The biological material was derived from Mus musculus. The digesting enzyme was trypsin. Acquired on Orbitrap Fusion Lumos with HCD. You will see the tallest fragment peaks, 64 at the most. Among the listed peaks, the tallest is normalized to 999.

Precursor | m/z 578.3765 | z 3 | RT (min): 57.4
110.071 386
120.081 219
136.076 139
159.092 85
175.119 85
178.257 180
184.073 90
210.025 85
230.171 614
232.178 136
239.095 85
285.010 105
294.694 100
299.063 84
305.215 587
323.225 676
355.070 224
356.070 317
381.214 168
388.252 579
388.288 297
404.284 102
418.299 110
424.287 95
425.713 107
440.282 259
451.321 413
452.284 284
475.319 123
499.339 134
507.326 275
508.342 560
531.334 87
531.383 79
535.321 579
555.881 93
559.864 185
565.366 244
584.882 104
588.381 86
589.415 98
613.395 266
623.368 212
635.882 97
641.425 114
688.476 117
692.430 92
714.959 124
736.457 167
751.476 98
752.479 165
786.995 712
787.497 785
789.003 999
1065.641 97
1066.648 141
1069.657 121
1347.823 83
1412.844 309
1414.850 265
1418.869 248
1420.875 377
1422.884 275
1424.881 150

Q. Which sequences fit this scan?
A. [TMTpro]-FIK[TMTpro]IDGK[TMTpro], probability 99%

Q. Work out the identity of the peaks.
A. y1 = 451.321 | y2 = 508.342 | y3 = 623.368 | y4 = 736.457 | y5^2+ = 584.882 | y6^2+ = 641.425 | b1 = 452.284 | b2 = 565.366 | b3^2+ = 499.339 | b4^2+ = 555.881 | b5^2+ = 613.395 | a1 = 424.287 | F immonium = 120.081 | cleaved tag = 305.215

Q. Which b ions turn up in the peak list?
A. b1, b2, b3, b4 and b5.

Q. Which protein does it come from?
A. Small ribosomal subunit protein eS4 (Rps4x, P62702), residues 69 to 75.

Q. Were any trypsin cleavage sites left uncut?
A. Missed after K3; count 1.

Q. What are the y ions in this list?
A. y1, y2, y3, y4, y5 and y6.